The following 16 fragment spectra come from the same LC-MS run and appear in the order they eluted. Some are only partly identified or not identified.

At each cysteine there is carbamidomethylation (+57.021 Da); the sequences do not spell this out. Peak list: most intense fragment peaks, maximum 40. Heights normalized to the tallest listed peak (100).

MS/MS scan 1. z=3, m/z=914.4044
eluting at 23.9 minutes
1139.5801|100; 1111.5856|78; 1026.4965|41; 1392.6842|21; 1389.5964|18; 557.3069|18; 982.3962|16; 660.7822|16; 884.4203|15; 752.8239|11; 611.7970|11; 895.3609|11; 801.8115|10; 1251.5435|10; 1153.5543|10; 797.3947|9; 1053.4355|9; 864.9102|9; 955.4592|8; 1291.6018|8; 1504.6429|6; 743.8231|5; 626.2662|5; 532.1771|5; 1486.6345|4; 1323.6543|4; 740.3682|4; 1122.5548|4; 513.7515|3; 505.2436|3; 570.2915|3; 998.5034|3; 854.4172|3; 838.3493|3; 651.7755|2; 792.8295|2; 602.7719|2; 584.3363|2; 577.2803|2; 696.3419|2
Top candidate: ATASPRPSSGNIPSS(+79.97)PTASGGGS(+79.97)PTSPR (0.85); another sequence or form (0.15)
Modified residues: phosphorylation on S15 and phosphorylation on S23
Source protein: Bridging integrator 2 (BIN2, Q9UBW5)
Taxon: Homo sapiens
Observed mass: 2740.191 Da
Peak assignments: 557.3069 y(5), 838.3493 y(8), 895.3609 y(9), 982.3962 y(10), 1053.4355 y(11), 1251.5435 y(13), 626.2662 y(13)++, 801.8115 y(16)++, 1026.4965 b(11), 513.7515 b(11)++, 1139.5801 b(12), 570.2915 b(12)++, 1323.6543 b(14), 740.3682 y(8)-H3PO4, 797.3947 y(9)-H3PO4, 884.4203 y(10)-H3PO4, 955.4592 y(11)-H3PO4, 1153.5543 y(13)-H3PO4, 577.2803 y(13)-H3PO4++, 660.7822 y(14)-H3PO4++, 1504.6429 y(16)-H3PO4, 752.8239 y(16)-H3PO4++, 505.2436 b(11)-NH3++, 1122.5548 b(12)-NH3, 1392.6842 b(15)-H3PO4, 998.5034 a(11), 1111.5856 a(12)

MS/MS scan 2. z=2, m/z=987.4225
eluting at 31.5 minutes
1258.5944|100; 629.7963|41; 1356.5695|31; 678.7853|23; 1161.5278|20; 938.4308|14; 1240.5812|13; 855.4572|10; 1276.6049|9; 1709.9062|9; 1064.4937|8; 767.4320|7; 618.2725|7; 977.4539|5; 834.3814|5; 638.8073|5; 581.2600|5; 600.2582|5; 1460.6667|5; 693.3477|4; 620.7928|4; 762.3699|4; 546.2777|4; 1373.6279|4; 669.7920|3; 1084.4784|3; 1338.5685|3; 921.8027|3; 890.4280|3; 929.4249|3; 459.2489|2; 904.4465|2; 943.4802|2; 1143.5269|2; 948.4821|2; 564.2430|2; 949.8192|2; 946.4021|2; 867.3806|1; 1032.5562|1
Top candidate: LGGSTSDPPSSQS(+79.97)FSFHR (0.80); LGGSTSDPPSS(+79.97)QSFSFHR (0.15)
The peaks do not settle the modification site.
Source protein: Beta-1-syntrophin (SNTB1, Q13884)
Taxon: Homo sapiens
Observed mass: 1972.830 Da
Peak assignments under the best match: 459.2489 y(3), 546.2777 y(4), 693.3477 y(5), 1356.5695 y(11), 678.7853 y(11)++, 618.2725 b(7), 762.3699 y(6)-H3PO4, 890.4280 y(7)-H3PO4, 977.4539 y(8)-H3PO4, 1064.4937 y(9)-H3PO4, 1161.5278 y(10)-H3PO4, 1258.5944 y(11)-H3PO4, 1338.5685 y(11)-H2O, 629.7963 y(11)-H3PO4++, 669.7920 y(11)-H2O++, 1373.6279 y(12)-H3PO4, 1460.6667 y(13)-H3PO4, 600.2582 b(7)-H2O, 938.4308 precursor-H3PO4++

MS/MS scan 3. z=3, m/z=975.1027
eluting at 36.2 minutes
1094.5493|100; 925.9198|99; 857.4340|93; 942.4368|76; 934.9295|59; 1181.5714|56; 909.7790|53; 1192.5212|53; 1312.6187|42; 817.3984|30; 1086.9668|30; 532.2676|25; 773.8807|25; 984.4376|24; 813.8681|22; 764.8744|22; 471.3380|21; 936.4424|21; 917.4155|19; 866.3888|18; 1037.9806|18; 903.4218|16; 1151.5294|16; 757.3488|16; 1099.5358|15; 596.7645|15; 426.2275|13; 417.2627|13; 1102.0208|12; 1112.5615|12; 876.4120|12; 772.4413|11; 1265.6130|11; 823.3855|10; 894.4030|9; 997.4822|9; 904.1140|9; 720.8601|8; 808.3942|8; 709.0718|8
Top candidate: TPNLVKHS(+79.97)PSEDKMSPAS(+79.97)PIDDIER (0.85); another sequence or form (0.15)
Modified residues: phosphorylation on S8 and phosphorylation on S18
Source protein: ELL-associated factor 2 (EAF2, Q96CJ1)
Taxon: Homo sapiens
Observed mass: 2922.286 Da
Peak assignments: 532.2676 y(4), 857.4340 y(7), 1192.5212 y(10), 596.7645 y(10)++, 426.2275 b(4), 757.3488 b(13)++, 866.3888 b(15)++, 997.4822 y(9)-H3PO4, 1094.5493 y(10)-H3PO4, 1181.5714 y(11)-H3PO4, 1312.6187 y(12)-H3PO4, 720.8601 y(13)-H3PO4++, 934.9295 y(17)-H3PO4++, 1086.9668 y(19)-H3PO4++, 772.4413 b(7)-H2O, 773.8807 b(14)-H3PO4++, 813.8681 b(14)-H2O++, 817.3984 b(15)-H3PO4++, 942.4368 precursor-H3PO4+++

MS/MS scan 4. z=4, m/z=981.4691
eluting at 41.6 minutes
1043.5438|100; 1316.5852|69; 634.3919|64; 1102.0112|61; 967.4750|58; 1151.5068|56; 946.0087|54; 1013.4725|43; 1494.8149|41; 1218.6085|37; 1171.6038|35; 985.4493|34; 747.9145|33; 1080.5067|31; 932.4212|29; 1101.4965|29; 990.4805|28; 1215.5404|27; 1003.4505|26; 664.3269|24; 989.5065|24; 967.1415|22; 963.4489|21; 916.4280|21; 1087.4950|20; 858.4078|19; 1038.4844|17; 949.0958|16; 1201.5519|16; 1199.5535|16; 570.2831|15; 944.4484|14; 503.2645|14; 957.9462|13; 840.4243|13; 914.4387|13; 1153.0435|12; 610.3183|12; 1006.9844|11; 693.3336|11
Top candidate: GAAAADLLSSS(+79.97)PESQHGGTQSPGGGQPLLQPTKVDAAEGR (0.20); GAAAADLLSSSPESQHGGTQS(+79.97)PGGGQPLLQPTKVDAAEGR (0.10); GAAAADLLSSSPES(+79.97)QHGGTQSPGGGQPLLQPTKVDAAEGR (0.10); GAAAADLLS(+79.97)SSPESQHGGTQSPGGGQPLLQPTKVDAAEGR (0.05); another sequence or form (0.55)
The peaks do not settle the modification site.
Observed mass: 3921.847 Da
Peak assignments under the best match: 503.2645 y(5), 1043.5438 y(10), 1171.6038 y(11), 1494.8149 y(14), 747.9145 y(14)++, 946.0087 y(19)++, 989.5065 y(20)++, 967.1415 y(29)+++, 570.2831 b(7), 1102.0112 b(25)-H3PO4++, 967.4750 y(29)+++ M+1

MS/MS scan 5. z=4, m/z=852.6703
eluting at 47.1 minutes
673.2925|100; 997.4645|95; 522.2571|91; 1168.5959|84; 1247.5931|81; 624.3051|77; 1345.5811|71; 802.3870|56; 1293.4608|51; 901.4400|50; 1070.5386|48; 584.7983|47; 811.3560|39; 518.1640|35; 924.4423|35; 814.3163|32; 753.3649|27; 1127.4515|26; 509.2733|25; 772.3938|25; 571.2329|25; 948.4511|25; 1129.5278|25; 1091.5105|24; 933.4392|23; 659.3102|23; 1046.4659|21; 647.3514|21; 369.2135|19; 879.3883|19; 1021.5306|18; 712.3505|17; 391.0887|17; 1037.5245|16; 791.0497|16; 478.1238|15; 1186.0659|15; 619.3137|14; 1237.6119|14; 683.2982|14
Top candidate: T(+79.97)PTHQPPKPGSPGRPACPLSNLLLQSYEER (0.40); TPTHQPPKPGS(+79.97)PGRPACPLSNLLLQSYEER (0.15); another sequence or form (0.45)
The peaks do not settle the modification site.
Observed mass: 3406.652 Da
Peak assignments under the best match: 683.2982 y(5), 811.3560 y(6), 924.4423 y(7), 1037.5245 y(8), 1129.5278 b(21)++, 1186.0659 b(22)++, 791.0497 b(22)+++, 1345.5811 b(13)-NH3, 673.2925 b(13)-NH3++

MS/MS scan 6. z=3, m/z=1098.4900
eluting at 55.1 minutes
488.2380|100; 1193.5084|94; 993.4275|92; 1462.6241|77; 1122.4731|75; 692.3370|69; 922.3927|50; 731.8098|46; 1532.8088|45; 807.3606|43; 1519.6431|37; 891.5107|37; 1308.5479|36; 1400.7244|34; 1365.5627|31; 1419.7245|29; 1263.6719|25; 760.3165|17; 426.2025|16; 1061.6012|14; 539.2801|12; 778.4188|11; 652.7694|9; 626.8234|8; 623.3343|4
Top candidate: SQLQALHIGLDSSS(+79.97)IGSGPGDAEADDGFPESR (0.45); SQLQALHIGLDSS(+79.97)SIGSGPGDAEADDGFPESR (0.35); SQLQALHIGLDSSSIGS(+79.97)GPGDAEADDGFPESR (0.10); SQLQALHIGLDS(+79.97)SSIGSGPGDAEADDGFPESR (0.05)
The peaks do not settle the modification site.
Source protein: Rho-associated protein kinase 2 (ROCK2, O75116)
Taxon: Homo sapiens
Observed mass: 3292.448 Da
Peak assignments under the best match: 488.2380 y(4), 692.3370 y(6), 807.3606 y(7), 922.3927 y(8), 993.4275 y(9), 1122.4731 y(10), 1193.5084 y(11), 1308.5479 y(12), 1365.5627 y(13), 1462.6241 y(14), 731.8098 y(14)++, 1519.6431 y(15), 760.3165 y(15)++, 778.4188 b(7), 891.5107 b(8), 1061.6012 b(10), 1263.6719 b(12), 623.3343 b(12)-H2O++, 1419.7245 b(14)-H3PO4, 1532.8088 b(15)-H3PO4

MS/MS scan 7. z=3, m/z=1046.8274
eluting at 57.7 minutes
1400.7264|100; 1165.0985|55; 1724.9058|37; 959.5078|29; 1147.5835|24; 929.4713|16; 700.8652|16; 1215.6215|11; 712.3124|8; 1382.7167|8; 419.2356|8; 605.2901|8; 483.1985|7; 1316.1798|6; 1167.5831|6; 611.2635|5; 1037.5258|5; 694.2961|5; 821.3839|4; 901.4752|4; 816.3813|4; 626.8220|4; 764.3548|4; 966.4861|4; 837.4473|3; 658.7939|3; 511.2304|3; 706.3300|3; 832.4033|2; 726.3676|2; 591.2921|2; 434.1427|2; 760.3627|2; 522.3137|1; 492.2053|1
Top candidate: NS(+79.97)PMAQTPPCHLPNIPGVTSPGTLIEDSK (0.90)
Modified residues: phosphorylation on S2
Source protein: Eukaryotic translation initiation factor 4E-binding protein 2 (EIF4EBP2, Q13542)
Taxon: Homo sapiens
Observed mass: 3137.460 Da
Peak assignments: 591.2921 y(5), 959.5078 y(9), 1147.5835 y(11), 1400.7264 y(14), 700.8652 y(14)++, 1724.9058 y(17), 1165.0985 y(22)++, 1215.6215 y(23)++, 1382.7167 y(14)-H2O, 483.1985 b(5)-H3PO4, 611.2635 b(6)-H3PO4, 712.3124 b(7)-H3PO4, 658.7939 b(12)-H3PO4++, 492.2053 internal-PPCH, 605.2901 internal-PPCHL

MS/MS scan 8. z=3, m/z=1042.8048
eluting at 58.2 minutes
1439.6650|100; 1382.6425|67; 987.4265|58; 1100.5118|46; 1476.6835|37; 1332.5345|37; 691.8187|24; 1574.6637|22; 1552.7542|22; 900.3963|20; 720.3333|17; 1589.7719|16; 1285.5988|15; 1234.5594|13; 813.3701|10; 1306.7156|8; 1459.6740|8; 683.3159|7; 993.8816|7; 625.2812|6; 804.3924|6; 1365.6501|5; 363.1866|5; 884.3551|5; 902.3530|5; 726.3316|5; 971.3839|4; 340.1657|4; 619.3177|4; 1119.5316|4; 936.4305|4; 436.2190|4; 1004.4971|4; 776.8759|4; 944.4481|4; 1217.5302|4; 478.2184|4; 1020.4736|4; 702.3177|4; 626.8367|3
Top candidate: KIS(+79.97)ENSYSLDDLEIGPGQLSSSTFDSEK (0.80); KISENS(+79.97)YSLDDLEIGPGQLSSSTFDSEK (0.20)
The peaks do not settle the modification site.
Source protein: LIM domain and actin-binding protein 1 (LIMA1, Q9UHB6)
Taxon: Homo sapiens
Observed mass: 3125.393 Da
Peak assignments under the best match: 363.1866 y(3), 478.2184 y(4), 625.2812 y(5), 726.3316 y(6), 813.3701 y(7), 900.3963 y(8), 987.4265 y(9), 1100.5118 y(10), 1285.5988 y(12), 1382.6425 y(13), 691.8187 y(13)++, 1439.6650 y(14), 720.3333 y(14)++, 1552.7542 y(15), 776.8759 y(15)++, 902.3530 b(7), 1332.5345 b(11), 1574.6637 b(13), 683.3159 y(13)-NH3++, 804.3924 b(7)-H3PO4, 884.3551 b(7)-H2O, 971.3839 b(8)-H2O, 1004.4971 b(9)-H3PO4, 1119.5316 b(10)-H3PO4, 1234.5594 b(11)-H3PO4, 1476.6835 b(13)-H3PO4, 1589.7719 b(14)-H3PO4

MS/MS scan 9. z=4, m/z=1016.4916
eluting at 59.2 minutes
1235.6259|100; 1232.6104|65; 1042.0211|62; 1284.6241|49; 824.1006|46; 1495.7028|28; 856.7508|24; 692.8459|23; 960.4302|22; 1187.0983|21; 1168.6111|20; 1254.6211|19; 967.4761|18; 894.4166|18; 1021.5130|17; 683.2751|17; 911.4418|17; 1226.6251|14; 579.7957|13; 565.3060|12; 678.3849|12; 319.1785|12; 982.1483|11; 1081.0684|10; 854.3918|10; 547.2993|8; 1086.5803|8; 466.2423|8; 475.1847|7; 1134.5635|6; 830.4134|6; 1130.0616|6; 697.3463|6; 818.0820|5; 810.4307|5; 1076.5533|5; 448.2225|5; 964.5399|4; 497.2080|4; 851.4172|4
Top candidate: INHTVILDDPFDDPPDLLIPDRS(+79.97)PEPTREQLDSGR (0.90)
Modified residues: phosphorylation on S23
Source protein: Peptidyl-prolyl cis-trans isomerase-like 4 (PPIL4, Q8WUA2)
Taxon: Homo sapiens
Observed mass: 4061.937 Da
Peak assignments: 319.1785 y(3), 579.7957 y(10)++, 692.8459 y(12)++, 854.3918 y(14)++, 960.4302 y(16)++, 1130.0616 y(19)++, 1284.6241 y(22)++, 856.7508 y(22)+++, 466.2423 b(4), 565.3060 b(5), 678.3849 b(6), 1021.5130 b(9), 1495.7028 b(13), 911.4418 y(16)-H3PO4++, 1081.0684 y(19)-H3PO4++, 1187.0983 y(21)-H3PO4++, 1235.6259 y(22)-H3PO4++, 448.2225 b(4)-H2O, 547.2993 b(5)-H2O, 894.4166 b(16)-NH3++, 475.1847 internal-DDPF

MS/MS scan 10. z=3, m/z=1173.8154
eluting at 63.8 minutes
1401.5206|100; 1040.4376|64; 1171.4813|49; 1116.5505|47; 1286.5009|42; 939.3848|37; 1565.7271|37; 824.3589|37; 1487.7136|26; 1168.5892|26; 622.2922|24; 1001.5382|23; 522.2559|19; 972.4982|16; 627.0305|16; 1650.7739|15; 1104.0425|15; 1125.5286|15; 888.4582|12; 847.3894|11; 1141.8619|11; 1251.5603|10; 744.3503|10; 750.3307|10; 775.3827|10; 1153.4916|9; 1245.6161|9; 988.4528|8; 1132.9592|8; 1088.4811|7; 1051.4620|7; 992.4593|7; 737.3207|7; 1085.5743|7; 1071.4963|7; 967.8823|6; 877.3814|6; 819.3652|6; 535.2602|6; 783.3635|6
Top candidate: KQGFQGELLDGAQDYMS(+79.97)GLDDMTDSDSCLSR (0.98)
Modified residues: phosphorylation on S17
Source protein: Zinc finger E-box-binding homeobox 2 (ZEB2, O60315)
Taxon: Homo sapiens
Observed mass: 3518.424 Da
Peak assignments: 535.2602 y(4), 622.2922 y(5), 737.3207 y(6), 824.3589 y(7), 939.3848 y(8), 1040.4376 y(9), 1171.4813 y(10), 1286.5009 y(11), 1401.5206 y(12), 775.3827 b(7), 888.4582 b(8), 1001.5382 b(9), 1116.5505 b(10), 1487.7136 b(14), 744.3503 b(14)++, 1650.7739 b(15), 967.8823 y(17)-H3PO4++, 1051.4620 b(19)-NH3++

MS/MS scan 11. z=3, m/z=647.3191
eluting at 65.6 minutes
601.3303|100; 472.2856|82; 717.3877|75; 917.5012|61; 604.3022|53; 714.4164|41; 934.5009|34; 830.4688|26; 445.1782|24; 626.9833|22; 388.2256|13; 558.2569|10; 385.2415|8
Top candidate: LDGLVET(+79.97)PTGYIESLPR (0.60); LDGLVETPT(+79.97)GYIESLPR (0.30)
The peaks do not settle the modification site.
Source protein: Nucleosome assembly protein 1-like 1 (NAP1L1, P55209)
Taxon: Homo sapiens
Observed mass: 1938.935 Da
Peak assignments under the best match: 472.2856 y(4), 601.3303 y(5), 714.4164 y(6), 934.5009 y(8)

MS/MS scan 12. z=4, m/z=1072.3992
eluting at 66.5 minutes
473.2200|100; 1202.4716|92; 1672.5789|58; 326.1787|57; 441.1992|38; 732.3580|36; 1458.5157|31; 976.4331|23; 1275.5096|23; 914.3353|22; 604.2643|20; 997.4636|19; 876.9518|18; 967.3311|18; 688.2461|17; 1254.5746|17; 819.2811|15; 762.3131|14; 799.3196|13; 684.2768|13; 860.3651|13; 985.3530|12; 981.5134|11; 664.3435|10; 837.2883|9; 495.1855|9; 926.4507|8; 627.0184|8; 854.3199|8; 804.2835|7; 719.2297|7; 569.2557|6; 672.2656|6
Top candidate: FSEMMNNMGGDEDVDLPEVDGADDDSQDS(+79.97)DDEKMPDLE (0.80); FSEMMNNMGGDEDVDLPEVDGADDDS(+79.97)QDSDDEKMPDLE (0.10)
The peaks do not settle the modification site.
Source protein: Prostaglandin E synthase 3 (PTGES3, Q15185)
Taxon: Homo sapiens
Observed mass: 4285.568 Da
Peak assignments under the best match: 473.2200 y(4), 604.2643 y(5), 732.3580 y(6), 976.4331 y(8), 967.3311 y(16)++, 495.1855 b(4), 854.3199 b(7), 985.3530 b(8), 1458.5157 b(13), 1672.5789 b(15), 1275.5096 y(11)-H3PO4, 1202.4716 y(22)-H3PO4++, 837.2883 b(7)-NH3, 441.1992 internal-PEVD, 569.2557 internal-PEVDGA

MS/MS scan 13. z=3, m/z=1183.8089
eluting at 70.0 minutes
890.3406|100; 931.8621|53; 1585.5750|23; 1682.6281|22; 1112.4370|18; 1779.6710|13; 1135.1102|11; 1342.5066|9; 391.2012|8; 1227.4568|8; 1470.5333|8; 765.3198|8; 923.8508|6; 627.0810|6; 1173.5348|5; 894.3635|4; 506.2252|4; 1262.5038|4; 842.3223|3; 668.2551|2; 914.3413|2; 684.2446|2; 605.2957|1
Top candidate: YFDEEFTAQMITIT(+79.97)PPDQDDSMECVDSER (0.95)
Modified residues: phosphorylation on T14
Source protein: RAC-alpha serine/threonine-protein kinase (AKT1, P31749)
Taxon: Homo sapiens
Observed mass: 3548.405 Da
Peak assignments: 391.2012 y(3), 506.2252 y(4), 605.2957 y(5), 765.3198 y(6), 894.3635 y(7), 1112.4370 y(9), 1227.4568 y(10), 1342.5066 y(11), 1470.5333 y(12), 1585.5750 y(13), 1682.6281 y(14), 1779.6710 y(15), 890.3406 y(15)++, 684.2446 b(5), 1262.5038 b(10), 931.8621 y(16)-H3PO4++, 914.3413 b(7)-H2O, 668.2551 internal-PPDQDD

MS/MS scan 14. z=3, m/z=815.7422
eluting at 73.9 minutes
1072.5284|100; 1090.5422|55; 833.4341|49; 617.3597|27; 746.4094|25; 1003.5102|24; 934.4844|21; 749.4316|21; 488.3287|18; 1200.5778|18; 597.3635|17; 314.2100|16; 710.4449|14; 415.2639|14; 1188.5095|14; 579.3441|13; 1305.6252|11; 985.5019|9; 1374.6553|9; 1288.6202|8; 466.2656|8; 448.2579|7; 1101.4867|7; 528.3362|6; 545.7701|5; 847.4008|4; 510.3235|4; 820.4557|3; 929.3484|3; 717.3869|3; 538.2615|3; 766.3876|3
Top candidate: SILTSLLLNSSQSS(+79.97)TSEETVLR (0.85); another sequence or form (0.15)
Modified residues: phosphorylation on S14
Source protein: Transcription intermediary factor 1-alpha (TRIM24, O15164)
Taxon: Homo sapiens
Observed mass: 2444.205 Da
Peak assignments: 488.3287 y(4), 617.3597 y(5), 746.4094 y(6), 833.4341 y(7), 934.4844 y(8), 1101.4867 y(9), 1188.5095 y(10), 314.2100 b(3), 1003.5102 y(9)-H3PO4, 1090.5422 y(10)-H3PO4, 545.7701 y(10)-H3PO4++, 1305.6252 y(12)-H3PO4, 597.3635 b(6)-H2O, 710.4449 b(7)-H2O

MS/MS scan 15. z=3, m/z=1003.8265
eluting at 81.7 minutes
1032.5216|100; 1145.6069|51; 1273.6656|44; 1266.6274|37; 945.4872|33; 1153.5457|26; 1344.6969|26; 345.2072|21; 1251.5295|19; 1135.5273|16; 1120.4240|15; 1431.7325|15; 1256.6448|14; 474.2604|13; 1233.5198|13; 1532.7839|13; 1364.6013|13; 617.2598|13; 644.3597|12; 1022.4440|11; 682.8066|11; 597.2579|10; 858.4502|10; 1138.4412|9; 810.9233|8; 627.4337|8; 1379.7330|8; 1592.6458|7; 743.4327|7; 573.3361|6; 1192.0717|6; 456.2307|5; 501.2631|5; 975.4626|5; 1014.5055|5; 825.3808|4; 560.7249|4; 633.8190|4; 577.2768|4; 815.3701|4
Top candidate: S(+79.97)GSGPTQDLNTILLTSAQLSSDVAVETPK (0.60); SGS(+79.97)GPTQDLNTILLTSAQLSSDVAVETPK (0.25); SGSGPT(+79.97)QDLNTILLTSAQLSSDVAVETPK (0.15)
The peaks do not settle the modification site.
Source protein: BMP-2-inducible protein kinase (BMP2K, Q9NSY1)
Taxon: Homo sapiens
Observed mass: 3008.458 Da
Peak assignments under the best match: 345.2072 y(3), 474.2604 y(4), 644.3597 y(6), 743.4327 y(7), 858.4502 y(8), 945.4872 y(9), 1032.5216 y(10), 1145.6069 y(11), 1273.6656 y(12), 1344.6969 y(13), 1431.7325 y(14), 1532.7839 y(15), 1138.4412 b(11), 1251.5295 b(12), 1364.6013 b(13), 1014.5055 y(10)-H2O, 1256.6448 y(12)-NH3, 597.2579 b(7)-H3PO4, 825.3808 b(9)-H3PO4, 1120.4240 b(11)-H2O, 1153.5457 b(12)-H3PO4, 1233.5198 b(12)-H2O, 1266.6274 b(13)-H3PO4, 1379.7330 b(14)-H3PO4

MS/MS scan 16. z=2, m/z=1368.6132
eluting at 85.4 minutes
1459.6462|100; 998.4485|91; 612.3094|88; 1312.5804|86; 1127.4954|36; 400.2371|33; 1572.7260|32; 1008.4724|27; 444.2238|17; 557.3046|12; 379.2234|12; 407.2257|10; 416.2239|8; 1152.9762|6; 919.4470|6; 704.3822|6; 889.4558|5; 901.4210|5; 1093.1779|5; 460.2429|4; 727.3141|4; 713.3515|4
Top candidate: (-17.03)-QISIS(+79.97)EPQAFLFGQEPSSDPDGAPR (0.55); (-17.03)-QIS(+79.97)ISEPQAFLFGQEPSSDPDGAPR (0.30)
The peaks do not settle the modification site.
Source protein: Ras-related protein Rab-44 (RAB44, Q7Z6P3)
Taxon: Homo sapiens
Observed mass: 2735.212 Da
Peak assignments under the best match: 400.2371 y(4), 612.3094 y(6), 998.4485 y(10), 1127.4954 y(11), 1312.5804 y(13), 1459.6462 y(14), 1572.7260 y(15), 1008.4724 y(19)++, 407.2257 b(4)-H2O, 919.4470 b(9)-H3PO4, 444.2238 internal-PQAF, 557.3046 internal-PQAFL

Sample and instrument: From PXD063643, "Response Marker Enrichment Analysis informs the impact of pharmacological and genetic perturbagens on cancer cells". Sampled organism(s): Homo sapiens. Sample details: strain: P31/FUJ; material: acute myeloid leukaemia cell line cells; health: acute myeloid leukaemia; treatment: cytarabine; dose: 2 µM; time: 24 h; extract: phosphopeptide enrichment (TiO2). The peptides come from proteins digested with trypsin. Instrument of acquisition: Q Exactive.